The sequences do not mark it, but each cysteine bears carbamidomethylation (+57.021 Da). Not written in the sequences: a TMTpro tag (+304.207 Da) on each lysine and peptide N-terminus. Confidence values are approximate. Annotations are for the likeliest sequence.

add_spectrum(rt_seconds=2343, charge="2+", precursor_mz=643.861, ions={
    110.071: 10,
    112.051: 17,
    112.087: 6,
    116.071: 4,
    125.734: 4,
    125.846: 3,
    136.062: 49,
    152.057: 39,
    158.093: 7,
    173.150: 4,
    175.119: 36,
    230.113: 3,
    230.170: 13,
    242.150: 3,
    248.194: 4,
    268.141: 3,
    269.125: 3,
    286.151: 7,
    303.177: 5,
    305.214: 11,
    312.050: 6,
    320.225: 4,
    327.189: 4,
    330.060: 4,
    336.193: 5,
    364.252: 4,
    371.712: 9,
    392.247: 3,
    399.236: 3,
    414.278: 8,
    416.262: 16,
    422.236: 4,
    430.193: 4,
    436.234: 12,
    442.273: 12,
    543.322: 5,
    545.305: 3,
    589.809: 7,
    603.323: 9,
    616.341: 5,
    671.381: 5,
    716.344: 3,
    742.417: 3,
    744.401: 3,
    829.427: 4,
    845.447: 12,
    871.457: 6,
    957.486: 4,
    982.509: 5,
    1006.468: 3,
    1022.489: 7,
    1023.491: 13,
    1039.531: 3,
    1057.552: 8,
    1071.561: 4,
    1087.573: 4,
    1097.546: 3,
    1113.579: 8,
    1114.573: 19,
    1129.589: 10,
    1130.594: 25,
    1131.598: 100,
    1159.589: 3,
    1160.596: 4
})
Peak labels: y1 at 175.119; y2 at 303.177; y3 at 416.262; y4 at 545.305; y5 at 616.341; y6 at 744.401; y7 at 845.447; b1 at 442.273; b2 at 543.322; b3 at 671.381; b4 at 742.417; b4^2 at 371.712; b5 at 871.457; b5^2 at 436.234; y1-NH3 at 158.093; y2-NH3 at 286.151; y3-NH3 at 399.236; a1 at 414.278; internal TQAE at 430.193; imm H at 110.071; imm R-NH3 at 112.087; intact tag at 305.214
Top hit: HTQAELQR [0.99]
Elemental formula: C48[13C]7H92N16[15N]2O17
Calculated monoisotopic mass: 1285.7063 Da
Bond coverage: 7 of 7
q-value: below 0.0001
Protein: Laminin subunit beta-2 (LAMB2, P55268)
Position in protein: 1458-1465
Protein's organism: Homo sapiens
Residues the ladder does not order: none

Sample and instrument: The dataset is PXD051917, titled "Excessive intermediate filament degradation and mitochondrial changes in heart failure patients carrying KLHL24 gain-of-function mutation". The biological source of the sample is Homo sapiens. enzyme=trypsin. Instrument used: Orbitrap Exploris 480. Fragmentation used: HCD.